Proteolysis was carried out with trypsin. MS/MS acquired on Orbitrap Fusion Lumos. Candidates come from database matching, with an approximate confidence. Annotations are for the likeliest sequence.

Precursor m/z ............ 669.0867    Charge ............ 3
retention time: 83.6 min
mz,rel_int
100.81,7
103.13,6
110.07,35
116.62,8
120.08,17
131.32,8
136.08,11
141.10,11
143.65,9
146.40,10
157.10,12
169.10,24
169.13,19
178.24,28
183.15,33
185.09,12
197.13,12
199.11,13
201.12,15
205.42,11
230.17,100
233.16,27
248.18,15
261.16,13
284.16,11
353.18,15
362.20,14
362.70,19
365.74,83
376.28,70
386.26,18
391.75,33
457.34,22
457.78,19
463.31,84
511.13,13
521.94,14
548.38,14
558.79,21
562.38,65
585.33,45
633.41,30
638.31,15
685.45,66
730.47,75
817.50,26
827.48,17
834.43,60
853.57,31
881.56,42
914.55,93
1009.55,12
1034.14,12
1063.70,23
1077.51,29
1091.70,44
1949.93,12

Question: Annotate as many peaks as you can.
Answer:
376.28: y1
463.31: y2
562.38: y3
633.41: y4
730.47: y5
365.74: y5^2+
817.50: y6
914.55: y7
457.78: y7^2+
685.45: b4
391.75: b5^2+
881.56: b6
1091.70: b8
201.12: a2
853.57: a6
1063.70: a8
141.10: internal PA-CO
157.10: internal PS-CO
169.10: internal PA
169.13: internal PV-CO
185.09: internal PS
197.13: internal PV
353.18: internal PSPA
457.34: internal VK[+229.1629]
230.17: tag ion

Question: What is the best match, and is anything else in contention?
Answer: EVVK[+229.1629]PVPIPSPAVSK[+229.1629] (prob. 0.99)